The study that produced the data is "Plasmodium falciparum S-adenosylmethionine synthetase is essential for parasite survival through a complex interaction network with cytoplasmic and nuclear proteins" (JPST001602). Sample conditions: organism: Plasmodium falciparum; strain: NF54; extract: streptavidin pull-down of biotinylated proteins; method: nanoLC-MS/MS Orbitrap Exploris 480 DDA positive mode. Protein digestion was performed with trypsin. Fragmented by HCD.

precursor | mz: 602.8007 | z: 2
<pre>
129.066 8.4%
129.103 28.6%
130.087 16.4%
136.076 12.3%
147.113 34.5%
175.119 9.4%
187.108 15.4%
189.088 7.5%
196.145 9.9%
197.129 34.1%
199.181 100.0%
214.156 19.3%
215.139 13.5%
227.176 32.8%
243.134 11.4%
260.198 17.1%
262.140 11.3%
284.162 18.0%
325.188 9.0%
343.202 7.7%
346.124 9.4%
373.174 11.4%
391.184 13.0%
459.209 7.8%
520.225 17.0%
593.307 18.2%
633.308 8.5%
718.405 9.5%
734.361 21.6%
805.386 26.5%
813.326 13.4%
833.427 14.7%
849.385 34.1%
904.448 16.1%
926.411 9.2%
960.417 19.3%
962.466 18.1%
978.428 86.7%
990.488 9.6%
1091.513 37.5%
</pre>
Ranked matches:
  ILEDTLEEDK (99%)
PTMs: none
Calculated mass: 1203.5871 Da
Intensity explained: 67%
Order not shown by the fragments: none
Peak annotations: 147.113 -> y1 | 262.140 -> y2 | 391.184 -> y3 | 520.225 -> y4 | 633.308 -> y5 | 734.361 -> y6 | 849.385 -> y7 | 978.428 -> y8 | 1091.513 -> y9 | 227.176 -> b2 | 129.103 -> y1-H2O | 130.087 -> y1-NH3 | 373.174 -> y3-H2O | 960.417 -> y8-H2O | 199.181 -> a2 | 197.129 -> int(TL-H2O) | 215.139 -> int(TL) | 243.134 -> int(LE) | 346.124 -> int(EDT) | 459.209 -> int(LEDT)